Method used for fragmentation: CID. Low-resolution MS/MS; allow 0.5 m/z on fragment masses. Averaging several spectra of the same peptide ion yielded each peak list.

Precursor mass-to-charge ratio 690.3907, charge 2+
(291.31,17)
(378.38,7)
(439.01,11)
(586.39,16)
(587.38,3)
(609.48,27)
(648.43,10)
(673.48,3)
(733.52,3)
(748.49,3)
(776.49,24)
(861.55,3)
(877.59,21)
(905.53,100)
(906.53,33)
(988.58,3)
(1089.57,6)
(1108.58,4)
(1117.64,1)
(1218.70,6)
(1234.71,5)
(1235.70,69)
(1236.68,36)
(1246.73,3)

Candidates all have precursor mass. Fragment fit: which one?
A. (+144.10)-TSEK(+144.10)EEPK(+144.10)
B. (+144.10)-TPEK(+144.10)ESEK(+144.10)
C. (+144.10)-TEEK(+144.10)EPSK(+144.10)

Option C: (+144.10)-TEEK(+144.10)EPSK(+144.10). Series b and y, matched ions: 2 for A, 2 for B and 6 for C.

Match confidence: secure
Fragment annotation:
mz,ion
905.53,b(5)
906.53,b(5) M+1
776.49,b(4)
877.59,a(5)
291.31,y(1)
586.39,y(4)-H2O
439.01,y(5)^2
378.38,y(2)
1089.57,b(7)
988.58,y(6)-NH3
748.49,a(4)
1117.64,y(7)-NH3